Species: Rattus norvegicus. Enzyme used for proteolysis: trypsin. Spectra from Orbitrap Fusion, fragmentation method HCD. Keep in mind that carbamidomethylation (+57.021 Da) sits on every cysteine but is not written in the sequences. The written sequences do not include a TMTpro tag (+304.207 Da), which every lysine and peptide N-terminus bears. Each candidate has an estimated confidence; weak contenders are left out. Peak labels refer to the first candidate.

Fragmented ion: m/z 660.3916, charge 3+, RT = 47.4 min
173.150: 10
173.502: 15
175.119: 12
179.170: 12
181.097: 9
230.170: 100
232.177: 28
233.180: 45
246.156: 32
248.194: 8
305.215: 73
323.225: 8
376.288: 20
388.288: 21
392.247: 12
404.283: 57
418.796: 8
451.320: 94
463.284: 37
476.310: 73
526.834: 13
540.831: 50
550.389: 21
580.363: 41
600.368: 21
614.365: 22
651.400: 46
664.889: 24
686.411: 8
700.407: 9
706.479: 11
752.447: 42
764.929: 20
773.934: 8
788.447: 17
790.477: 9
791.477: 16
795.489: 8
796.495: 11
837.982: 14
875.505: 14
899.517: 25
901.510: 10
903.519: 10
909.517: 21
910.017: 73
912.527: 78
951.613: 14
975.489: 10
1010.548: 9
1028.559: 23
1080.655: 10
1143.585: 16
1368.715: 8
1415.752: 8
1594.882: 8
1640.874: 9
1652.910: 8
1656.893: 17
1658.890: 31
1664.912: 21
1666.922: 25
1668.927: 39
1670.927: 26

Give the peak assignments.
451.320 = y1+ +K, 580.363 = y2+ +E, 651.400 = y3+ +A, 752.447 = y4+ +T, 899.517 = y5+ +F, 1028.559 = y6+ +E, 1143.585 = y7+ +D, 788.447 = y8++ +K, 404.283 = b1+ +V, 418.796 = b2++ +K, 951.613 = b3+ +D, 476.310 = b3++, 1080.655 = b4+ +E, 540.831 = b4++, 614.365 = b5++ +F, 664.889 = b6++ +T, 700.407 = b7++ +A, 764.929 = b8++ +E, 1010.548 = y6-H2O+, 376.288 = a1+, 305.215 = whole tag

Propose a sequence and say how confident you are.
  VKDEFTAEK, 0.99

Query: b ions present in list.
b1, b2, b3, b4, b5, b6, b7 and b8.

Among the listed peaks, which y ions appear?
y1, y2, y3, y4, y5, y6, y7 and y8.

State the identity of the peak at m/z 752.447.
That's y4+ at m/z 752.447, in other words the last 4 residues (TAEK), charge 1+.